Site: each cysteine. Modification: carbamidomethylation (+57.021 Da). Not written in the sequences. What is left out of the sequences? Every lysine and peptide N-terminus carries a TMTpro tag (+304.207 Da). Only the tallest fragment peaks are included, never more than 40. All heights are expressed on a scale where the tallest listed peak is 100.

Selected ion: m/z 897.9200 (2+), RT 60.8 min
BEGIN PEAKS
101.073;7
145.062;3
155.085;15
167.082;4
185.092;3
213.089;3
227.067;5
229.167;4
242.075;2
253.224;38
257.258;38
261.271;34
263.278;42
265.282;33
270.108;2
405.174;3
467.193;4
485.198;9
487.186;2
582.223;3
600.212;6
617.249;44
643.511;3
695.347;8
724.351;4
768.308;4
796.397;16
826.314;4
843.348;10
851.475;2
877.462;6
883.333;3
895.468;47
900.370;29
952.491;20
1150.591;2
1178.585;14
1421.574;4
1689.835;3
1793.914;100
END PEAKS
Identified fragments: 270.108 -> internal PDG, 405.174 -> y4, 485.198 -> internal PDGSQ, 617.249 -> y6, 695.347 -> b4, 796.397 -> b5, 826.314 -> y8-NH3, 843.348 -> y8, 877.462 -> b6-H2O, 883.333 -> y9-NH3, 895.468 -> b6, 900.370 -> y9, 952.491 -> b7, 1150.591 -> a9, 1178.585 -> b9
Potential peptides:
1. TSSDTVGPEPDGSQN, 0.90
Mods: only the fixed ones
Chemical formula: C66[13C]7H116N18[15N]2O32
Calculated monoisotopic mass: 1793.8240 Da
Mass error: +0.8 ppm
Share of listed intensity explained: 37%
Cleavages seen: 6 of 14
Organism: Cricetulus griseus
Peptide ends: one end was not made by the enzyme
Residues the ladder does not order: T1-D4, P8-E9, P10-D11, G12-N15

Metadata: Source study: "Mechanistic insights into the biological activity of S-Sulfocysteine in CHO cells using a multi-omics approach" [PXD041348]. This one is from Cricetulus griseus. Conditions of this sample: run type: fraction series; strain: CHO-K1 GS; material: cells; extract: tryptic peptides, high pH reversed-phase fraction; fraction: fraction 1. Protein digestion was performed with trypsin. The measurements were made on timsTOF Pro.